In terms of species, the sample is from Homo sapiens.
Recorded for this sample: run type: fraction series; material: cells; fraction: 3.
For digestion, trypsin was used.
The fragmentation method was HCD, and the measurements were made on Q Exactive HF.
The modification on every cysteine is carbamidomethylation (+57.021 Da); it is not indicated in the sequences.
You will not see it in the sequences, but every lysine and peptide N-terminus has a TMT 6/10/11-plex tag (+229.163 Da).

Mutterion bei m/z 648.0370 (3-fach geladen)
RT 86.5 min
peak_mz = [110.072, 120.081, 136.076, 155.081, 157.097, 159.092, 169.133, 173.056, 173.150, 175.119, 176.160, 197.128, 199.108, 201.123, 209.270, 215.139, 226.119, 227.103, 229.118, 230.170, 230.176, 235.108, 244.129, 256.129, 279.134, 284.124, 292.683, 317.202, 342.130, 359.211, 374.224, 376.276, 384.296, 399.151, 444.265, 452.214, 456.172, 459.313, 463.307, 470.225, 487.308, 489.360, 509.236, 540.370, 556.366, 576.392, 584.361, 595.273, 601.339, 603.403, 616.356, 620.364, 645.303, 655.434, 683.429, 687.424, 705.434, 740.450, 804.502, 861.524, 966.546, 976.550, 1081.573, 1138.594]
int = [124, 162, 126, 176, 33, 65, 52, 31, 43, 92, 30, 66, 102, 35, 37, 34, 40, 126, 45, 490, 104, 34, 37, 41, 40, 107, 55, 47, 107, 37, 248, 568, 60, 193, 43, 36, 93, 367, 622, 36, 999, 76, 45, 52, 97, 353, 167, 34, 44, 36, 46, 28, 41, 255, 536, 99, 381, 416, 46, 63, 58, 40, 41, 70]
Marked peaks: 487.308 [b3] | 463.307 [y2] | 376.276 [y1] | 683.429 [b5] | 230.170 [intact tag] | 740.450 [b6] | 705.434 [y4] | 459.313 [a3] | 576.392 [y3] | 655.434 [a5] | 374.224 [b2] | 399.151 [int GPEN[Deamidated]] | 155.081 [int GP] | 584.361 [b4] | 227.103 [int PE] | 284.124 [int GPE] | 342.130 [int PEN[Deamidated]] | 199.108 [int PE-CO] | 687.424 [y4-H2O] | 556.366 [a4] | 1138.594 [b10] | 197.128 [int PV] | 861.524 [y6] | 966.546 [b8] | 169.133 [int PV-CO] | 317.202 [b1] | 804.502 [y5] | 229.118 [int VE] | 1081.573 [b9] | 976.550 [y7] | 201.123 [int LS] | 595.273 [int PVGPEN[Deamidated]] | 157.097 [int VG] | 173.056 [int N[Deamidated]G]
Possible sequences:
1) SGLPVGPEN[Deamidated]GVELSK	confident
Modifications: deamidation on N9
Elemental formula: C80[13C]8H146N18[15N]2O28
Theoretical neutral mass: 1941.0825 Da
Precursor mass error: +3.5 ppm
Bond coverage: 13 of 14
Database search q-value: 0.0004
From protein: Signal recognition particle receptor subunit alpha (SRPRA, P08240)
Residues: 192-206
Species: Homo sapiens
Precursor neutral mass: 1941.089 Da